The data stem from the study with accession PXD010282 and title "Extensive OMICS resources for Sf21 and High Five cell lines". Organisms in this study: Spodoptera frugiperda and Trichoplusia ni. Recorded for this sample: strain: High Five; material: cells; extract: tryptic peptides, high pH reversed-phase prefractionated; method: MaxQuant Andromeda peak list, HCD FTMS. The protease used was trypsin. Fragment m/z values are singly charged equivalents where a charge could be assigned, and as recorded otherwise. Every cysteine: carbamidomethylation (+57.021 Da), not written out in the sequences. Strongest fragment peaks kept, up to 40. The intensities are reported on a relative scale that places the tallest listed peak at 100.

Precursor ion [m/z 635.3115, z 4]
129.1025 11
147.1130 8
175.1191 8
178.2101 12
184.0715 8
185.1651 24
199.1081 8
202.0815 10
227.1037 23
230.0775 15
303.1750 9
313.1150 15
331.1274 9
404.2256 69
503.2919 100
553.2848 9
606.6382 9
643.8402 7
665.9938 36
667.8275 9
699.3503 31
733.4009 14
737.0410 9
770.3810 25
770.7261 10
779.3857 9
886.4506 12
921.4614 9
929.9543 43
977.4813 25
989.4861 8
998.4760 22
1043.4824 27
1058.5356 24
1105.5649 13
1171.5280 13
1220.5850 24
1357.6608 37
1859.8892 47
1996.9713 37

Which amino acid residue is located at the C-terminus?
It is arginine (R).

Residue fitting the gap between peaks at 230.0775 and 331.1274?
For a gap of 101.0499, the match is threonine (T), with residue mass 101.0477.

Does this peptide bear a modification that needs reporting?
The answer is no.

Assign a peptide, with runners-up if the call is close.
NDTLVHSDVSLHDKDEVMVTQR
Chance of being right: 99%

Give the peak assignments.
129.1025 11 unassigned
147.1130 8 unassigned
175.1191 8 y(1)
178.2101 12 unassigned
184.0715 8 unassigned
185.1651 24 unassigned
199.1081 8 unassigned
202.0815 10 a(2)
227.1037 23 unassigned
230.0775 15 b(2)
303.1750 9 y(2)
313.1150 15 b(3)-H2O
331.1274 9 b(3)
404.2256 69 y(3)
503.2919 100 y(4)
553.2848 9 y(9)++
606.6382 9 unassigned
643.8402 7 unassigned
665.9938 36 y(17)+++
667.8275 9 unassigned
699.3503 31 unassigned
733.4009 14 y(6)
737.0410 9 unassigned
770.3810 25 y(20)+++
770.7261 10 unassigned
779.3857 9 y(13)++
886.4506 12 y(15)++
921.4614 9 unassigned
929.9543 43 y(16)++
977.4813 25 y(8)
989.4861 8 y(17)-H2O++
998.4760 22 y(17)++
1043.4824 27 unassigned
1058.5356 24 unassigned
1105.5649 13 y(9)
1171.5280 13 unassigned
1220.5850 24 y(10)
1357.6608 37 y(11)
1859.8892 47 unassigned
1996.9713 37 unassigned

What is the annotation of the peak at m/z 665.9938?
At m/z 665.9938: y(17)+++, corresponding to the last 17 residues (HSDVSLHDKDEVMVTQR), charge 3+.

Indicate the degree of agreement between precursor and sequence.
The error is -0.4 ppm, given a calculated m/z of 635.3118.

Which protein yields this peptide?
Leucine-rich repeat-containing protein DDB_G0290503 isoform X1 (LOC113509037, A0A7E5X4E8, Trichoplusia ni), residues 685 to 706.

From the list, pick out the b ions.
b2 and b3.